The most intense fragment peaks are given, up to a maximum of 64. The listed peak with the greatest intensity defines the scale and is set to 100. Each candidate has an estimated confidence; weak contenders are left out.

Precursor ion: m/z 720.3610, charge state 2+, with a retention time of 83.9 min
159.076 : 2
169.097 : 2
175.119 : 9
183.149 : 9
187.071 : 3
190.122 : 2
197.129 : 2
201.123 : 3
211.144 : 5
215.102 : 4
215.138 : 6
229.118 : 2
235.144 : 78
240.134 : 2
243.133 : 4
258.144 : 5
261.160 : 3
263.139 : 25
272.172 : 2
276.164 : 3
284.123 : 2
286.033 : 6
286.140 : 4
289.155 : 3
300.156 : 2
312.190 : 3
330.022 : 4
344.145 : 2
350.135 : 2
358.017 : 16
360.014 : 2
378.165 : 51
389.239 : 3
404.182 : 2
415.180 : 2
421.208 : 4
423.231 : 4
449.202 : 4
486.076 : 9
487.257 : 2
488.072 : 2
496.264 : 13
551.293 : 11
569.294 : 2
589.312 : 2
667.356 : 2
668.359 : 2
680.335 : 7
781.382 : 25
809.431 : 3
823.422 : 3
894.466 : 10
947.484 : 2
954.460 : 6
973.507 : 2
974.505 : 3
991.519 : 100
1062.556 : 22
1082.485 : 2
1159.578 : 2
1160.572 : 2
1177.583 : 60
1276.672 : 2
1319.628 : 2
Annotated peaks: y1 (175.12); y2 (276.16); y3 (423.23); y4 (551.29); y5 (680.34); y6 (781.38); y7 (894.47); y8 (991.52); y8++ (496.26); y9 (1062.56); y10 (1177.58); b2 (263.14); b3 (378.17); b4 (449.20); y8-H2O (973.51); y8-H2O++ (487.26); y10-H2O (1159.58); a2 (235.14); a4 (421.21); internal DA-CO (159.08); internal AP (169.10); internal PI-CO (183.15); internal DA (187.07); internal IT-H2O (197.13); internal PI (211.14); internal VD (215.10); internal IT (215.14); internal DAP (284.12); internal VDA (286.14); internal PIT (312.19); internal PITEQ (569.29); y10-H2O 13C (1160.57)
Top hit: YVDAPITEQFTR
Estimated confidence: 0.99
Molecular formula: C65H98N16O21 | Mass error: -1.2 ppm | Backbone bonds with an ion: 10 of 11 | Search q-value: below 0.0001 | Precursor neutral mass: 1438.707 Da

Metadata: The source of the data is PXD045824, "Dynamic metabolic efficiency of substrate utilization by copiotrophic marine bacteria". Organisms in this study: Alteromonas macleodii and Ruegeria pomeroyi DSS-3. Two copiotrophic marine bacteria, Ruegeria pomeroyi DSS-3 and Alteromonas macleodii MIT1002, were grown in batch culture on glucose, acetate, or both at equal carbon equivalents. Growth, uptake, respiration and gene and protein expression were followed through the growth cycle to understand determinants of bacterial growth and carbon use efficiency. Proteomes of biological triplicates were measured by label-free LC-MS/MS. Protein extracts, tryptic digest; trap and C18 Reprosil-Gold nanoLC column, 190 min formic acid/acetonitrile gradient; Orbitrap Fusion, orbitrap MS1 at 240000 resolution, data-dependent ion-trap MS/MS, label-free. Conditions of this sample: strain: DSS-3; material: cells; medium: acetate. The sample was digested using trypsin. The spectra were recorded on Orbitrap Fusion.